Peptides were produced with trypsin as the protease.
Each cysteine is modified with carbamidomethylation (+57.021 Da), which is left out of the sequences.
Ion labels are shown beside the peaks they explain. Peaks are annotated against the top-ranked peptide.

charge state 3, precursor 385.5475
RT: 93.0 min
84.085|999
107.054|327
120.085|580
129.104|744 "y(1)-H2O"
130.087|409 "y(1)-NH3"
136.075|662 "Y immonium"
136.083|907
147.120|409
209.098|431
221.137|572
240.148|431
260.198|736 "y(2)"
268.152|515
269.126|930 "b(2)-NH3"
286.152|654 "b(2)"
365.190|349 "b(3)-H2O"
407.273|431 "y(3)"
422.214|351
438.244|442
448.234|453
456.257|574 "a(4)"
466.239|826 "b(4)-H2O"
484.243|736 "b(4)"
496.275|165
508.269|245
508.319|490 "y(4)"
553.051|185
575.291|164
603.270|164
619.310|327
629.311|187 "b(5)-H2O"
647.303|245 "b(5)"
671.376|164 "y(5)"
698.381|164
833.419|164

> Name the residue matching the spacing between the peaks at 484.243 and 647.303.
Gap: 163.060 | Match: tyrosine (Y) | Residue mass: 163.063

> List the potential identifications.
1. ERPTYTFLK, 99%

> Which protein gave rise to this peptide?
Endonuclease MutS2 (mutS2, O25338, Helicobacter pylori), residues 472 to 480.